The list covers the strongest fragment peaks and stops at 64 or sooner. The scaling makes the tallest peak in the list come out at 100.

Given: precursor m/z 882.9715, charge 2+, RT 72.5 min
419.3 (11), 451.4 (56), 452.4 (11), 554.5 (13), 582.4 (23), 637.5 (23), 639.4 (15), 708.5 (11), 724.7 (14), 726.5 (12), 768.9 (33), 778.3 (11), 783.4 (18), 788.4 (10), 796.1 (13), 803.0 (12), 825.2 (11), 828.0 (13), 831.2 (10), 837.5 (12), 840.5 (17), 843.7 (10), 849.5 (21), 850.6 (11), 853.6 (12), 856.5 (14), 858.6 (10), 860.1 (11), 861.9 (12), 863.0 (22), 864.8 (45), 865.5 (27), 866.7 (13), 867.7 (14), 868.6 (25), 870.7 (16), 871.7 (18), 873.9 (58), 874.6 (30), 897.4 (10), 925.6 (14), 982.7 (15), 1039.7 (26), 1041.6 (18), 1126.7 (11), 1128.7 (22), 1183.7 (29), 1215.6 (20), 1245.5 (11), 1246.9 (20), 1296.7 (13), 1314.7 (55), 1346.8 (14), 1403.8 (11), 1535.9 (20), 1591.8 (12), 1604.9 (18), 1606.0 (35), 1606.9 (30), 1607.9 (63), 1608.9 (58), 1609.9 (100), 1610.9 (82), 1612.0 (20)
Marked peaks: 451.4 [y1], 637.5 [y3], 724.7 [y4], 868.6 [y6], 925.6 [y7], 982.7 [y8], 1039.7 [y9], 1126.7 [y10], 1183.7 [y11], 1346.8 [y12], 1403.8 [y13], 419.3 [b2], 582.4 [b3], 639.4 [b4], 726.5 [b5], 783.4 [b6], 840.5 [b7], 897.4 [b8], 1041.6 [b10], 1128.7 [b11], 1215.6 [b12], 1314.7 [b13], 708.5 [b5-18], 1296.7 [b13-18], 554.5 [a3], 873.9 [parent-18^2], 452.4 [y1 M+1]
ID: [TMTpro]-GGYGSGGGGSSSVK[TMTpro]
Confidence in the match: 0.99
PTMs: a TMTpro tag on the N-terminus and a TMTpro tag on K14
Molecular formula: C62[13C]14H123N17[15N]4O26
Calculated mass: 1763.9299 Da
Bond coverage: 12 of 13
From protein: Keratin, type II cytoskeletal 2 epidermal (KRT2, P35908)
Protein positions: 610-623
Taxon: Homo sapiens
Measured neutral mass: 1763.928 Da
Peptide ends: one end was not made by the enzyme

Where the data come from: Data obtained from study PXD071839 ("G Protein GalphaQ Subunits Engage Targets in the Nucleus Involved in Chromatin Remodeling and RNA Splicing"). This sample is of Homo sapiens origin. Proteins were proteolysed with trypsin. Precursors were fragmented using CID; instrument: Orbitrap Fusion. Fragment tolerance: 0.5 m/z.